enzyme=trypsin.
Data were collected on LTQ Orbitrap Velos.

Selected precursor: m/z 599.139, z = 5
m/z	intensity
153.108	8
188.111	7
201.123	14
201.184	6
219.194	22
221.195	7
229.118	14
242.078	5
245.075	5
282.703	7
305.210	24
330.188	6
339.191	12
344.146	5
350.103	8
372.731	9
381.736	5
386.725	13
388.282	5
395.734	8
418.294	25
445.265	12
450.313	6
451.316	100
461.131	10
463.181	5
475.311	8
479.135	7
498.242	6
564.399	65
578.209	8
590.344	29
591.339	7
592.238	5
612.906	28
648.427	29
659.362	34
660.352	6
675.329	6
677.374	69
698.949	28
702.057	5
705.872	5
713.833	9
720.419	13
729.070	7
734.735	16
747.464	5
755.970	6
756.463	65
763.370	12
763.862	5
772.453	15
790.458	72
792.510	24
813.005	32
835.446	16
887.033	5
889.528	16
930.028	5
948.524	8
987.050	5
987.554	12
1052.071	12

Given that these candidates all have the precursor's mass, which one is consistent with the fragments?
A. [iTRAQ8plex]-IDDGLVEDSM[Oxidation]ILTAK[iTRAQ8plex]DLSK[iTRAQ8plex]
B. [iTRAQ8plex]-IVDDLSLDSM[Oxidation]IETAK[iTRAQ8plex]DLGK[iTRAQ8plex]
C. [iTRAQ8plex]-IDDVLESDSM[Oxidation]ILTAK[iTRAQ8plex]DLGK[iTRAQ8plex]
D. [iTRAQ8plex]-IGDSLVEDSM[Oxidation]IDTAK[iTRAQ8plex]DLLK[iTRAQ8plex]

Answer: D
Matched b and y ion counts: 2 for A, 2 for B, 2 for C and 19 for D.

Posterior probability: 0.99
Fragment matches: 451.316 y1, 790.458 b5, 677.374 b4, 756.463 y8++, 564.399 y2, 659.362 b4-H2O, 813.005 y9++, 590.344 b3, 648.427 y6++, 612.906 y5++, 698.949 y7++, 418.294 b1, 305.210 tag ion, 792.510 y4, 889.528 b6, 734.735 y14+++, 229.118 int VE, 201.123 int SL, 720.419 int DTAK[iTRAQ8plex], 987.554 y12++, 1052.071 y13++, 475.311 b2, 350.103 int DSM[Oxidation], 282.703 y2++, 344.146 int VED, 930.028 y11++, 463.181 int DSM[Oxidation]I, 245.075 int ED, 747.464 y8-H2O++